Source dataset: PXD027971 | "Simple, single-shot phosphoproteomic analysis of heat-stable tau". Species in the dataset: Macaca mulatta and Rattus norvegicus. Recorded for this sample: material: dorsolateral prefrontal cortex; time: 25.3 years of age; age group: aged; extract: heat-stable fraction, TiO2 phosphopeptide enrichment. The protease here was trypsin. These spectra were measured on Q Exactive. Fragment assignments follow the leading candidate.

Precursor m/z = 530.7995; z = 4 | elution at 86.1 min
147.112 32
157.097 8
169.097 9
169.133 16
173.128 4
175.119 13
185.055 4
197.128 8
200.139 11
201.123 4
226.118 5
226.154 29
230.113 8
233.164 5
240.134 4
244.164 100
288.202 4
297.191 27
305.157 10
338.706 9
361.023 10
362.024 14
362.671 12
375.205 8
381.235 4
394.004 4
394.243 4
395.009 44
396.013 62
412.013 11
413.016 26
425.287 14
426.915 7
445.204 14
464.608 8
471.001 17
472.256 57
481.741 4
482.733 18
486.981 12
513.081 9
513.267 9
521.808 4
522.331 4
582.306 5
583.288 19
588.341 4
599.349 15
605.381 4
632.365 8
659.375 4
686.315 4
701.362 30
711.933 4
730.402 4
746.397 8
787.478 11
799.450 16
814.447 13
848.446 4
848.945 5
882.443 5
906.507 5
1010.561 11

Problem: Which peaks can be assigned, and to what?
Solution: 147.11 -> y1 +K; 244.16 -> y2 +P; 375.21 -> y3 +M; 472.26 -> y4 +P; 701.36 -> y6 +TQ; 814.45 -> y7 +L; 1010.56 -> y9 +PV; 848.45 -> y15^2; 226.15 -> b2 +KP; 297.19 -> b3 +A; 425.29 -> b4 +K; 583.29 -> y5-NH3; 799.45 -> y15-H3PO4^2; 787.48 -> b8-H3PO4; 394.24 -> b8-H3PO4^2; 169.10 -> int. PA; 169.13 -> int. PV-CO; 197.13 -> int. PV; 200.14 -> int. AK; 226.12 -> int. QP; 230.11 -> int. TQ; 848.95 -> y15^2+i

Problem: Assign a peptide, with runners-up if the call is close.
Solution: KPAKPPVS[+79.9663]PKPVLTQPMPK, 0.99

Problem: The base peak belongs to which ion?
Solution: The ion y2 accounts for m/z 244.164: the last 2 residues (PK), charge 1+.